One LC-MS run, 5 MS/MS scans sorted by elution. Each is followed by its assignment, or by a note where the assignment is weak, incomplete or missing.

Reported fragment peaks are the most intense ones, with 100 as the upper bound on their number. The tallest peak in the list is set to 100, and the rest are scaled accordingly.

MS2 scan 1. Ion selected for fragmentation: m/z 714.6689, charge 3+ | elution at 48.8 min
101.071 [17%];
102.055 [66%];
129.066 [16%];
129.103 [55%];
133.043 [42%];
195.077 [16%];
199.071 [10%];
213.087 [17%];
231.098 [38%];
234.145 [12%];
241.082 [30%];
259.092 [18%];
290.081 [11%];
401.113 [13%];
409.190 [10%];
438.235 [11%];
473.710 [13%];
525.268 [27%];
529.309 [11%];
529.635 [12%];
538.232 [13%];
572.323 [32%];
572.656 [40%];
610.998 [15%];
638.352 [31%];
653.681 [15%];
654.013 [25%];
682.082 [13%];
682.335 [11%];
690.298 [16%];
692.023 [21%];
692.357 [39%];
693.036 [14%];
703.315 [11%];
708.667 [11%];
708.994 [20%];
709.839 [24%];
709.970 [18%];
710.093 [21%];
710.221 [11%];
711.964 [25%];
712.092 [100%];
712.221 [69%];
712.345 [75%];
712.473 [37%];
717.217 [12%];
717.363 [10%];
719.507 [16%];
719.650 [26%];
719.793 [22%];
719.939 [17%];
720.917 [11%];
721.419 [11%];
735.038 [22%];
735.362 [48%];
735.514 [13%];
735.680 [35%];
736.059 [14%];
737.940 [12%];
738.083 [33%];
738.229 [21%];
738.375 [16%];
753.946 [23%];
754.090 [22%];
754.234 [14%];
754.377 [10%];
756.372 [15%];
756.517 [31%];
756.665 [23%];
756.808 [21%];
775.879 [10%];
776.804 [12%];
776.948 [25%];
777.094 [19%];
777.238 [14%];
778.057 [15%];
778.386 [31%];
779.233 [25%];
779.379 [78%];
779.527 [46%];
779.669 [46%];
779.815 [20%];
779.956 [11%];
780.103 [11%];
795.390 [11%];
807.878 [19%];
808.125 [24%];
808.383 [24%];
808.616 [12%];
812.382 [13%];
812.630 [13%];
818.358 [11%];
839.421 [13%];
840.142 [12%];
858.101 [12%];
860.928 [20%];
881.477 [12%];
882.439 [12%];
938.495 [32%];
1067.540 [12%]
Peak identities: 101.071 is a1 | 102.055 is Imm-E | 129.103 is y1-H2O | 234.145 is y2 | 409.190 is b7-H2O++ | 438.235 is y4 | 473.710 is b8++ | 525.268 is y5 | 538.232 is b9++ | 638.352 is y6 | 690.298 is b6-NH3 | 708.667 is prec-H2O+++ | 708.994 is prec-NH3+++ | 818.358 is b7-NH3 | 881.477 is y9 | 938.495 is y10 | 1067.540 is y11
Peptide candidates:
#1 QGQHQQQE(-18.01)EEGGSVLSGFSK: 0.30
#2 QGQHQQQEE(-18.01)EGGSVLSGFSK: 0.10

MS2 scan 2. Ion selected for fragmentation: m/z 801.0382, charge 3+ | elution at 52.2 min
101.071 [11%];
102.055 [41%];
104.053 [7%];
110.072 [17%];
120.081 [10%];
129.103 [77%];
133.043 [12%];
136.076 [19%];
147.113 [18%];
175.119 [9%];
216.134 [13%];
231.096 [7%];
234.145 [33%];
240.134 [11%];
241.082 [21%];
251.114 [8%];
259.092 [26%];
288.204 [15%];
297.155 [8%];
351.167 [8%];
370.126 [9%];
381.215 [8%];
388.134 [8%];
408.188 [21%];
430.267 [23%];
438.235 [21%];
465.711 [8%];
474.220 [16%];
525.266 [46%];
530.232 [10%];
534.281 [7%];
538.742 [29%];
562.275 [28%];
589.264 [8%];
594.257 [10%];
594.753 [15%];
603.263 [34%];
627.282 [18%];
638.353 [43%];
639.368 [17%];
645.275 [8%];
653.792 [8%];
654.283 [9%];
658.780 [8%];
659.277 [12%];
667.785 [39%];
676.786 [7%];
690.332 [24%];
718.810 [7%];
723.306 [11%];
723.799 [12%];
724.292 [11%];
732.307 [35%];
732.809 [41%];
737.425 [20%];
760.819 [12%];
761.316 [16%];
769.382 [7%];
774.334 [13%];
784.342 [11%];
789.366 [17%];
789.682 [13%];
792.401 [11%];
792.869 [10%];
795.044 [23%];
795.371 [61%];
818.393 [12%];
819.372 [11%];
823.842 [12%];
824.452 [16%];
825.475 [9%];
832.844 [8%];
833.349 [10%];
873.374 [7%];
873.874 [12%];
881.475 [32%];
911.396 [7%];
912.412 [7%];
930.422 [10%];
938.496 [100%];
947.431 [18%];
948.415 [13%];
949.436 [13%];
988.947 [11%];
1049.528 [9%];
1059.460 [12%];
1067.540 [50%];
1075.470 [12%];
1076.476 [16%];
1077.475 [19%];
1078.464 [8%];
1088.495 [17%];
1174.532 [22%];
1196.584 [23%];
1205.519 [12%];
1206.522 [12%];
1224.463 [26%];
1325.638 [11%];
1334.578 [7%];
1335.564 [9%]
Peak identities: 101.071 is Imm-Q | 102.055 is Imm-E | 110.072 is Imm-H | 120.081 is b2-H2O++ | 129.103 is y1-H2O | 147.113 is y1 | 216.134 is y2-H2O | 234.145 is y2 | 240.134 is b2-NH3 | 241.082 is internal EE-H2O | 259.092 is internal EE | 297.155 is b3-NH3 | 370.126 is internal EEE-H2O | 381.215 is y3 | 388.134 is internal EEE | 408.188 is b4-NH3 | 438.235 is y4 | 465.711 is b8-NH3++ | 474.220 is b8++ | 525.266 is y5 | 530.232 is b9-NH3++ | 534.281 is a5 | 538.742 is b9++ | 562.275 is b5 | 594.257 is b10-H2O++ | 594.753 is b10-NH3++ | 603.263 is b10++ | 638.353 is y6 | 658.780 is b11-H2O++ | 659.277 is b11-NH3++ | 667.785 is b11++ | 690.332 is b6 | 723.306 is b12-H2O++ | 723.799 is b12-NH3++ | 732.307 is b12++ | 732.809 is b12++ isotope | 737.425 is y7 | 760.819 is b13++ | 761.316 is b13++ isotope | 818.393 is b7 | 823.842 is b15-H2O++ | 824.452 is y8 | 832.844 is b15++ | 833.349 is b15++ isotope | 873.374 is b16-H2O++ | 873.874 is b16-NH3++ | 881.475 is y9 | 938.496 is y10 | 947.431 is b8 | 988.947 is y18++ | 1049.528 is y11-H2O | 1059.460 is b9-NH3 | 1067.540 is y11 | 1075.470 is b20-H2O++ | 1076.476 is b9 | 1077.475 is b9 isotope | 1196.584 is y12 | 1205.519 is b10 | 1206.522 is b10 isotope | 1325.638 is y13
Peptide candidates:
#1 KQGQ(-17.03)HQQEEEEEGGSVLSGFSK: 0.45
#2 KQ(-17.03)GQHQQEEEEEGGSVLSGFSK: 0.30

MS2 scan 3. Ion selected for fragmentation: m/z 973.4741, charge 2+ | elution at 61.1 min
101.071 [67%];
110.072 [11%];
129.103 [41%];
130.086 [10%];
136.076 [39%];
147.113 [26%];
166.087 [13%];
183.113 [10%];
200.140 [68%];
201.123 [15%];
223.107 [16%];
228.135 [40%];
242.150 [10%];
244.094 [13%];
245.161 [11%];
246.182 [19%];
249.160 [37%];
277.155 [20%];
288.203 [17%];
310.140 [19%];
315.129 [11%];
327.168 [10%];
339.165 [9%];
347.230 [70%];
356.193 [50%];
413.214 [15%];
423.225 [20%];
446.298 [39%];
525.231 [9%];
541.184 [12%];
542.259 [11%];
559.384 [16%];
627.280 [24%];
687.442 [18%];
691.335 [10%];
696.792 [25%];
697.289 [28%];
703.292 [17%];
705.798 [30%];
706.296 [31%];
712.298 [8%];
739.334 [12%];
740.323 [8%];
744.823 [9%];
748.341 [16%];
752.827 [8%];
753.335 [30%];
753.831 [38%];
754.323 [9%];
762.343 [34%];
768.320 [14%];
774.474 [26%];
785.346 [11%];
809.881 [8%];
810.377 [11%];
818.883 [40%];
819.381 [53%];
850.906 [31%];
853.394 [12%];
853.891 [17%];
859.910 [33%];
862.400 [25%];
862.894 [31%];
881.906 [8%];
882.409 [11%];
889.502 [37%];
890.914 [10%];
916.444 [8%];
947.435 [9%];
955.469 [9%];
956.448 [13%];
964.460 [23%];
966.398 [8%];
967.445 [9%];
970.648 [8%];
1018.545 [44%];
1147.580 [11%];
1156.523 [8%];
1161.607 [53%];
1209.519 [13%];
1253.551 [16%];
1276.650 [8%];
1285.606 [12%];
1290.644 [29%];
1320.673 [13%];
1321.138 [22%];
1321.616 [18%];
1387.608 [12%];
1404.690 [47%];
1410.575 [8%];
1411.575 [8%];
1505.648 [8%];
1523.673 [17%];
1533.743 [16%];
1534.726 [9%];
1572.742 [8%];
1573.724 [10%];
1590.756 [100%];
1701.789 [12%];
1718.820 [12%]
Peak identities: 101.071 is Imm-Q | 129.103 is y1-H2O | 130.086 is y1-NH3 | 147.113 is y1 | 183.113 is internal VT-H2O | 200.140 is a2 | 201.123 is internal VT | 228.135 is b2 | 242.150 is internal LQ | 244.094 is internal EN | 246.182 is y2 | 315.129 is internal QGE | 339.165 is b3-NH3 | 347.230 is y3 | 356.193 is b3 | 413.214 is b4 | 446.298 is y4 | 525.231 is b5-NH3 | 542.259 is b5 | 559.384 is y5 | 687.442 is y7 | 768.320 is b7-NH3 | 774.474 is y8 | 785.346 is b7 | 850.906 is y16-H2O++ | 859.910 is y16++ | 889.502 is y9 | 916.444 is y17++ | 964.460 is prec-H2O++ | 1018.545 is y10 | 1161.607 is y11 | 1290.644 is y12 | 1404.690 is y13 | 1533.743 is y14 | 1572.742 is y15-H2O | 1573.724 is y15-NH3 | 1590.756 is y15 | 1701.789 is y16-NH3 | 1718.820 is y16
Peptide candidates:
#1 NLQGENEE(+14.02)EDSGAIVTVK: 0.90

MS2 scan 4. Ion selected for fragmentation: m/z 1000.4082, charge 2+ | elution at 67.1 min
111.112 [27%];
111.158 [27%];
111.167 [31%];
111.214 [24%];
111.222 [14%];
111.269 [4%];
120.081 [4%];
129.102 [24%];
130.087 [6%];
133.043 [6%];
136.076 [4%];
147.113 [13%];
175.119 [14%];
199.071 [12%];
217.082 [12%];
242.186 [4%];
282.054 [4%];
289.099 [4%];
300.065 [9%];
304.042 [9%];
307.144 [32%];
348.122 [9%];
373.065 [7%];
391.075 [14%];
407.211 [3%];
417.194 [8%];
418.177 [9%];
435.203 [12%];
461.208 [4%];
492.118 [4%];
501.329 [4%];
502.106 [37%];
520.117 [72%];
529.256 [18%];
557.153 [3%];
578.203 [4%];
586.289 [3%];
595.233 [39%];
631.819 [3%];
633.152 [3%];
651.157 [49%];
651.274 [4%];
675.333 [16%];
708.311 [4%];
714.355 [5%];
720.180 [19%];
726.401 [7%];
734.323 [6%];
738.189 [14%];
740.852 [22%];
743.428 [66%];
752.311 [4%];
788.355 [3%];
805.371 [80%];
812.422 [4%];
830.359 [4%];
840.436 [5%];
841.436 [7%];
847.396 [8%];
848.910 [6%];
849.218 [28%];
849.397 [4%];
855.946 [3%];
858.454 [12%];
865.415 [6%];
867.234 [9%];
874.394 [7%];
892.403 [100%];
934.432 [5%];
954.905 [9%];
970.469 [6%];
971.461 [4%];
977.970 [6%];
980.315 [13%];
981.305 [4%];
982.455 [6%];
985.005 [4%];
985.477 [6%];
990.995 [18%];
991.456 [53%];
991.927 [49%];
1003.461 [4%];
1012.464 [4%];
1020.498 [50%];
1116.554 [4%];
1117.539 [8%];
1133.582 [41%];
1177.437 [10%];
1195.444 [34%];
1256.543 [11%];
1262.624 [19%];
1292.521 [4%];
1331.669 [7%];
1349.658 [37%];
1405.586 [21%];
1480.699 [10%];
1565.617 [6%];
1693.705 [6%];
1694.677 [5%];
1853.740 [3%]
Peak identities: 129.102 is y1-H2O | 130.087 is y1-NH3 | 133.043 is Imm-C(cam) | 147.113 is y1 | 199.071 is internal SE-H2O | 217.082 is internal SE | 242.186 is internal LK | 289.099 is internal C(+57.02)Q | 304.042 is b2 | 307.144 is y2 | 348.122 is internal SEM | 373.065 is b3-H2O | 391.075 is b3 | 417.194 is y3-H2O | 418.177 is y3-NH3 | 435.203 is y3 | 461.208 is internal MSEL | 502.106 is b4-H2O | 520.117 is b4 | 578.203 is y4-NH3 | 595.233 is y4 | 631.819 is y10++ | 633.152 is b5-H2O | 651.157 is b5 | 675.333 is y11++ | 708.311 is y5 | 720.180 is b6-H2O | 738.189 is b6 | 740.852 is y12++ | 805.371 is y6 | 849.218 is b7-H2O | 867.234 is b7 | 874.394 is y7-H2O | 892.403 is y7 | 980.315 is b8 | 1020.498 is y8 | 1116.554 is y9-NH3 | 1133.582 is y9 | 1177.437 is b10-H2O | 1195.444 is b10 | 1262.624 is y10 | 1349.658 is y11 | 1405.586 is b12 | 1480.699 is y12 | 1565.617 is b13
Peptide candidates:
#1 C(+39.99)C(+57.02)SEMSELKSPIC(+57.02)QC(+57.02)K: 0.90

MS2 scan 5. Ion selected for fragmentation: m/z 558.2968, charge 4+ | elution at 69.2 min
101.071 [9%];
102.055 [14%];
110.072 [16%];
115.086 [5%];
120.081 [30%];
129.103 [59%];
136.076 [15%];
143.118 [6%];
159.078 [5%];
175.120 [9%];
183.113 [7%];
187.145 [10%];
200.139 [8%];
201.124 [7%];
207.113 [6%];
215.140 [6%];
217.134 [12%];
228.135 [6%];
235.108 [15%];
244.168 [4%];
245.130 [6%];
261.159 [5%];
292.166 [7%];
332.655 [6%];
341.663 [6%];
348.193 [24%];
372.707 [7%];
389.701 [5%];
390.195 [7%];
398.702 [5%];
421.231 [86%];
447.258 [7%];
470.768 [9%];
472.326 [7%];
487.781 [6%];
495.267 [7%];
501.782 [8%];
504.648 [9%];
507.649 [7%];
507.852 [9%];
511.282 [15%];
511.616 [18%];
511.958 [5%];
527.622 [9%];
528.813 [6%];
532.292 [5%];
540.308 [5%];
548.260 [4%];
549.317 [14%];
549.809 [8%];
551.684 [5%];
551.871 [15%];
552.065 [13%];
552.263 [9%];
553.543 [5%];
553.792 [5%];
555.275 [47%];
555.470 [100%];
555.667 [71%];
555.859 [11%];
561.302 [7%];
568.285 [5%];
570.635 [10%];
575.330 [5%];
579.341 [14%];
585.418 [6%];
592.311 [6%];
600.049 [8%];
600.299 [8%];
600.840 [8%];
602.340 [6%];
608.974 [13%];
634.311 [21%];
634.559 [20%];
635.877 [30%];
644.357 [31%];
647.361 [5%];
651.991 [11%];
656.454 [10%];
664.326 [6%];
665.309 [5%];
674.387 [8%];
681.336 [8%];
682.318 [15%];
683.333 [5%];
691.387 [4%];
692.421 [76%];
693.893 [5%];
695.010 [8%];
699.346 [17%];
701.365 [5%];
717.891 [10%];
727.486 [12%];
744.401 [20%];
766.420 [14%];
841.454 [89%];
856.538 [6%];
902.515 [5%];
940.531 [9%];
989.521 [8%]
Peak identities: 101.071 is a1 | 102.055 is Imm-E | 120.081 is Imm-F | 175.120 is y1 | 200.139 is a2 | 228.135 is b2 | 341.663 is b6-NH3++ | 348.193 is internal SFL | 372.707 is y6++ | 389.701 is b7-H2O++ | 390.195 is b7-NH3++ | 398.702 is b7++ | 421.231 is y7++ | 447.258 is internal SFLV | 470.768 is y8++ | 511.282 is y13+++ | 511.616 is y13+++ isotope | 553.792 is prec-H2O++++ | 592.311 is internal PFSFL | 600.840 is y10++ | 644.357 is y11++ | 681.336 is b6-H2O | 682.318 is b6-NH3 | 691.387 is internal PFSFLV | 699.346 is b6 | 701.365 is y18+++ | 717.891 is y12++ | 744.401 is y6 | 766.420 is y13++ | 841.454 is y7 | 940.531 is y8
Peptide candidates:
#1 QVKN(+0.98)NNPFSFLVPPKESQR: 0.35
#2 QVKNN(+0.98)NPFSFLVPPKESQR: 0.30
#3 QVKNNN(+0.98)PFSFLVPPKESQR: 0.20
#4 Q(+0.98)VKNNNPFSFLVPPKESQR: 0.15

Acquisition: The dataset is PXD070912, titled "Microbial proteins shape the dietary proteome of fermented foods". The protease here was trypsin. The peptide ions were fragmented by HCD; the mass spectrometer was Orbitrap Exploris 480.